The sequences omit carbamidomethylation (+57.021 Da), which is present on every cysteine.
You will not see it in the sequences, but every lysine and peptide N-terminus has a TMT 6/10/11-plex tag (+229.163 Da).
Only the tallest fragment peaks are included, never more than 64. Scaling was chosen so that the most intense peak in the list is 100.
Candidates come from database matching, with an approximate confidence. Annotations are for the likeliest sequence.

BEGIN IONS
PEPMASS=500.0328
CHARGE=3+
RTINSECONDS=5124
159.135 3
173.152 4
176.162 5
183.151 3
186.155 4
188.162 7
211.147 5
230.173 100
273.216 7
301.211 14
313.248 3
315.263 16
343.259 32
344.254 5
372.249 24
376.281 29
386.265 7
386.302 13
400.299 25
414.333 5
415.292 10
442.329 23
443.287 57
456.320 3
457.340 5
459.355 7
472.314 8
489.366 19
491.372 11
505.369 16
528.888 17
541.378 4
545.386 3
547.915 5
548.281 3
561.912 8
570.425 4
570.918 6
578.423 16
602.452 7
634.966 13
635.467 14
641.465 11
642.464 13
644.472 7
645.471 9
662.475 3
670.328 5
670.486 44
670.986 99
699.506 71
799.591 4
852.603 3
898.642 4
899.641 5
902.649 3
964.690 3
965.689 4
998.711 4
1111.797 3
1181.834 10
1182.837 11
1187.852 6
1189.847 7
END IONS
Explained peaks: 376.281 = y1 +K, 489.366 = y2 +I, 602.452 = y3 +L, 699.506 = y4 +P, 528.888 = y5++ +K, 578.423 = y6++ +V, 343.259 = b1 +L, 442.329 = b2 +V, 799.591 = b3 +K, 400.299 = b3++, 505.369 = b5++ +PL, 561.912 = b6++ +I, 315.263 = a1, 414.333 = a2, 230.173 = tag ion
Candidate: LVKPLIK [0.99]
Modifications: only the fixed ones
Formula: C64[13C]12H135N12[15N]3O14
Calculated mass: 1497.0627 Da
Cleavages seen: 6 of 6
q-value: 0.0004
Taxon: Desulfitobacterium hafniense

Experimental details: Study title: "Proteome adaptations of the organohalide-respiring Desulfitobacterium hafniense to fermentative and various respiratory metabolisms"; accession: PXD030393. The analysed material came from Desulfitobacterium hafniense DCB-2. Recorded for this sample: strain: DCB-2; material: cells; extract: OFF-Gel peptide fraction; fraction: 12. Peptides were produced with trypsin as the protease. Precursors were fragmented using HCD; instrument: Orbitrap Fusion Lumos.